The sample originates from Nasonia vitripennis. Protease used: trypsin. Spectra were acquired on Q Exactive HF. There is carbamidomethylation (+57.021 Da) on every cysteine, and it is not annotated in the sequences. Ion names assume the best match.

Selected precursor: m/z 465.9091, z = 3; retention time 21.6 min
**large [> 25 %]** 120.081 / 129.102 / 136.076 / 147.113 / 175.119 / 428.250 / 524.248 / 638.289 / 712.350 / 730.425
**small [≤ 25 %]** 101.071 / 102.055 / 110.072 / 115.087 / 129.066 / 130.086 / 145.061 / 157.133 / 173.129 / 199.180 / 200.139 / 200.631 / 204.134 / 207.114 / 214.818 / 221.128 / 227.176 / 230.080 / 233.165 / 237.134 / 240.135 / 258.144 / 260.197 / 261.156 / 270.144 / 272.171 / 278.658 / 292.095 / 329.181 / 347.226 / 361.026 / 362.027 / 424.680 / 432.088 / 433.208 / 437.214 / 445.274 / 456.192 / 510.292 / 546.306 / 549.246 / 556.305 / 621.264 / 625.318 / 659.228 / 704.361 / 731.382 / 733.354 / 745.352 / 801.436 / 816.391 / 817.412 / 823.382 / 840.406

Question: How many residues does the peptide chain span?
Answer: Its length is 12 residues.

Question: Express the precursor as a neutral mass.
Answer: 1394.705 Da, i.e. (m/z − 1.00728) × 3.

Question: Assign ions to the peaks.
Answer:
y1 +K: 147.113
y2 +L: 260.197
y3 +S: 347.226
y4 +Y: 510.292
y5 +D: 625.318
y6 +S: 712.350
y7 +Q: 840.406
b2 +KE: 258.144
b3 +A: 329.181
b4 +V: 428.250
b5 +Q: 556.305
b5 2+: 278.658
y1-H2O: 129.102
y1-NH3: 130.086
y7-NH3: 823.382
b2-H2O: 240.135
b5-NH3 2+: 270.144
immonium Q: 101.071
immonium E: 102.055
immonium Y: 136.076

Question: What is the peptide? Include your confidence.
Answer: KEAVQQSDYSLK
Assignment confidence: 0.99
Further peaks fit a co-eluting peptide: SGM(ox)NSFDR, charge 2, m/z 465.19; its peaks: b2 145.061, y1 175.119, b3 292.095, y3 437.214, y4 524.248, y5 638.289